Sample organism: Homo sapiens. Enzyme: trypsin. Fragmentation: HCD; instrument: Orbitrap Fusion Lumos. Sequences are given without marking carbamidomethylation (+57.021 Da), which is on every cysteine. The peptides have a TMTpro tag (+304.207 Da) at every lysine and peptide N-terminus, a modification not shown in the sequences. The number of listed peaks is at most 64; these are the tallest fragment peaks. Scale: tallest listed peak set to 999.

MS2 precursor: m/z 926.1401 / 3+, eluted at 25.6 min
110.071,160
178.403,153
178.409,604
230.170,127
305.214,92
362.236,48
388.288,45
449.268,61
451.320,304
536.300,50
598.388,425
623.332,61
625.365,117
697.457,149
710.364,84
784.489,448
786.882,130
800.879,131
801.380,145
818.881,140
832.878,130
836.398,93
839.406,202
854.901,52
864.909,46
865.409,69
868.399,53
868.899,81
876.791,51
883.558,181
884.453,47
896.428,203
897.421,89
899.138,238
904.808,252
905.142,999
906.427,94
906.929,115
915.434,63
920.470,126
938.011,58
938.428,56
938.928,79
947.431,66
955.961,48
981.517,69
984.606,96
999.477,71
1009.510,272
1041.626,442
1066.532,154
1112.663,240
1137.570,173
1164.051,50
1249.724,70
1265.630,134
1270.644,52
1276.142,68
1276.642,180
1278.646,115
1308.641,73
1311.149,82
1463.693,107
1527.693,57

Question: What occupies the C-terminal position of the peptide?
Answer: Lysine (K).

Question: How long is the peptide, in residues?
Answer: 22 amino acid residues.

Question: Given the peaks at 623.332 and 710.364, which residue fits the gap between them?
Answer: The match is serine (S): gap 87.032, residue mass 87.032.

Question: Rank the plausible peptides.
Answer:
1. GSSSSEGLGAQM[Oxidation]DHAGTVSVFK [very high]

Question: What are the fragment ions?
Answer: 110.071 immonium H, 305.214 tag ion, 362.236 b1, 449.268 b2, 451.320 y1, 536.300 b3, 598.388 y2, 623.332 b4, 625.365 y9^2, 697.457 y3, 710.364 b5, 784.489 y4, 832.878 b14^2, 839.406 b6, 868.399 b15^2, 868.899 b15^2 iso1, 883.558 y5, 884.453 y14^2, 896.428 b7, 904.808 precursor-CH4SO^3, 920.470 precursor-NH3^3, 938.428 b17-H2O^2, 938.928 b17-H2O^2 iso1, 947.431 b17^2, 981.517 a8, 984.606 y6, 1009.510 b8, 1041.626 y7, 1066.532 b9, 1112.663 y8, 1137.570 b10, 1249.724 y9, 1265.630 b11, 1463.693 b13-CH4SO, 1527.693 b13